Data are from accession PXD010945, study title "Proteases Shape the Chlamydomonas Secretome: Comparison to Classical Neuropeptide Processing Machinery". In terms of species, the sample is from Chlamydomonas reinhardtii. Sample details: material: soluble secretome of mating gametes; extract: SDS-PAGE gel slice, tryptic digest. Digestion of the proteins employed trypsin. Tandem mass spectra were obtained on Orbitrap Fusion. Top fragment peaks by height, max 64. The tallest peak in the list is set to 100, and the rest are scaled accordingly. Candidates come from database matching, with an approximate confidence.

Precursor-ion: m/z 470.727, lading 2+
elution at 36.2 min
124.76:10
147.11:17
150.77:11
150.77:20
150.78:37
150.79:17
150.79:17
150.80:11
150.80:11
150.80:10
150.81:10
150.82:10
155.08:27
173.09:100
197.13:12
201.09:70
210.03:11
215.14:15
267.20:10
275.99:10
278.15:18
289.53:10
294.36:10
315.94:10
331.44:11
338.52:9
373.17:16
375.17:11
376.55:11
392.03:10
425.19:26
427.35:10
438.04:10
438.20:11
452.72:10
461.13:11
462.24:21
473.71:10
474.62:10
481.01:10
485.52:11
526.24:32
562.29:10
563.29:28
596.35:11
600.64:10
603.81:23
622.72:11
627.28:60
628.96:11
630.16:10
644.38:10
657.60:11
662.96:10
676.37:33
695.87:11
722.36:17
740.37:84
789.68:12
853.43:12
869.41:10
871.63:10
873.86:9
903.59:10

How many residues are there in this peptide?
The peptide is 8 residues long.

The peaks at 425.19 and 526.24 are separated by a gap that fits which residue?
The distance between the peaks is 101.05, which fits the residue mass of threonine (T), 101.05.

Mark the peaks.
| m/z | ion |
|---|---|
| 147.11 | y1 |
| 173.09 | a2 |
| 201.09 | b2 |
| 278.15 | y2 |
| 425.19 | y3 |
| 462.24 | y4-CH4SO |
| 526.24 | y4 |
| 563.29 | y5-CH4SO |
| 627.28 | y5 |
| 676.37 | y6-CH4SO |
| 722.36 | y6-H2O |
| 740.37 | y6 |
| 869.41 | y7 |

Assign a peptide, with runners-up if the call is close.
AELTTM(ox)MK [probable, 95%]

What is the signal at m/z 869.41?
Peak at m/z 869.41, assigned y7: the last 7 residues (ELTTMMK), charge 1+.